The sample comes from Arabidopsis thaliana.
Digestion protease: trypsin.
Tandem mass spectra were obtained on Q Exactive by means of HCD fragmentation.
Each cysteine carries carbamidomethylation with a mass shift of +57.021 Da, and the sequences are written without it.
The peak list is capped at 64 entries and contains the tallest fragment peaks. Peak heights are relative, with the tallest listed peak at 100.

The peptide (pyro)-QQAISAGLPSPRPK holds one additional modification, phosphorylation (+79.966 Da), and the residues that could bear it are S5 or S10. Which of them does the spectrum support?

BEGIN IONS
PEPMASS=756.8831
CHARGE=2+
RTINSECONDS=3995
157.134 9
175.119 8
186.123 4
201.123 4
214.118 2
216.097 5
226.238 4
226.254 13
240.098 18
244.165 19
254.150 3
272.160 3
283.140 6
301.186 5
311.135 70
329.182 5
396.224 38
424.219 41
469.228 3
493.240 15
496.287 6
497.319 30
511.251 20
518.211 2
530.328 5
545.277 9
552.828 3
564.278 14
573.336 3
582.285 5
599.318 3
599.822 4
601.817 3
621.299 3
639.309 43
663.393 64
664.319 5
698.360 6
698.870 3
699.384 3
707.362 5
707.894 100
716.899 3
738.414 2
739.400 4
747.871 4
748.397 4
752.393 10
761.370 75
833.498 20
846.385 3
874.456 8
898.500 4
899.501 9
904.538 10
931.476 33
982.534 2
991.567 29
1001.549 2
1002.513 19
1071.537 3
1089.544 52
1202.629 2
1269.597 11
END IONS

The answer is S10, corresponding to (pyro)-QQAISAGLPS(ph)PRPK. Agreement with b_7 at 639.309, y_6 at 761.370 and y_8 at 931.476 is found for S10 but not for S5.

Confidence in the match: confident
Annotated peaks: 201.123 (internal IS), 216.097 (internal SAG), 240.098 (b_2), 244.165 (y_2), 254.150 (internal AIS-H2O), 272.160 (internal AIS), 283.140 (a_3), 311.135 (b_3), 329.182 (internal ISAG), 396.224 (a_4), 424.219 (b_4), 493.240 (b_5-H2O), 496.287 (y_10-H3PO4++), 497.319 (y_4), 511.251 (b_5), 518.211 (internal PS(ph)PR), 545.277 (y_10++), 552.828 (y_11-H3PO4++), 564.278 (b_6-H2O), 582.285 (b_6), 601.817 (y_11++), 621.299 (b_7-H2O), 639.309 (b_7), 663.393 (y_6-H3PO4), 664.319 (y_5), 707.894 (parent-H3PO4++), 747.871 (parent-H2O++), 752.393 (b_8), 761.370 (y_6), 833.498 (y_8-H3PO4), 874.456 (y_7), 904.538 (y_9-H3PO4), 931.476 (y_8), 991.567 (y_10-H3PO4), 1002.513 (y_9), 1071.537 (y_10-H2O), 1089.544 (y_10), 1202.629 (y_11), 1269.597 (b_12)